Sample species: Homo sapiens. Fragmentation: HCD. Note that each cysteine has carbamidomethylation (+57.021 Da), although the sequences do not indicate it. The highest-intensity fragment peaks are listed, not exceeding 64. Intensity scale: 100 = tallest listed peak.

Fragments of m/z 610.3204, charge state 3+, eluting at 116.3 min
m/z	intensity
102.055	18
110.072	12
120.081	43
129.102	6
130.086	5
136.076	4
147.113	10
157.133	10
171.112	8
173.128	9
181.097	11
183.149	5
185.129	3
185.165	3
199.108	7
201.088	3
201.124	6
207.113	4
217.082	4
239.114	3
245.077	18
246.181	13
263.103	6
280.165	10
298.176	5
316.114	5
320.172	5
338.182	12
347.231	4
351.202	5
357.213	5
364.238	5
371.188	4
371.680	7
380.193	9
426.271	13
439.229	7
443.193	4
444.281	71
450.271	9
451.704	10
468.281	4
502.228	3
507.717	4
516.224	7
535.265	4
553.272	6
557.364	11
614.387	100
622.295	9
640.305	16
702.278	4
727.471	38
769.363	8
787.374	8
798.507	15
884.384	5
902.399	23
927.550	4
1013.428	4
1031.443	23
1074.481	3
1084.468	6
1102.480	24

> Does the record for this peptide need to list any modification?
Negative.

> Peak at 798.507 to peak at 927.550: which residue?
The match is glutamate (E): gap 129.043, residue mass 129.043.

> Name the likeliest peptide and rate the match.
SLHTNSFDEALGLPTVK (0.99)

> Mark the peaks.
147.113: y1, 246.181: y2, 347.231: y3, 444.281: y4, 557.364: y5, 614.387: y6, 727.471: y7, 364.238: y7++, 798.507: y8, 927.550: y9, 201.124: b2, 338.182: b3, 439.229: b4, 553.272: b5, 640.305: b6, 787.374: b7, 902.399: b8, 451.704: b8++, 1031.443: b9, 516.224: b9++, 1102.480: b10, 129.102: y1-H2O, 130.086: y1-NH3, 426.271: y4-H2O, 320.172: b3-H2O, 535.265: b5-H2O, 622.295: b6-H2O, 769.363: b7-H2O, 884.384: b8-H2O, 443.193: b8-NH3++, 1013.428: b9-H2O, 507.717: b9-NH3++, 1084.468: b10-H2O, 173.128: a2, 1074.481: a10, 157.133: internal AL-CO, 171.112: internal LG, 181.097: internal PT-H2O, 185.129: internal AL, 199.108: internal PT, 201.088: internal EA, 217.082: internal DE-CO, 239.114: internal HT, 245.077: internal DE, 263.103: internal FD, 280.165: internal PTV-H2O, 298.176: internal PTV, 316.114: internal DEA, 102.055: imm. E, 110.072: imm. H, 120.081: imm. F

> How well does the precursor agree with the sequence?
Theoretical m/z 610.3195; mass error +1.5 ppm.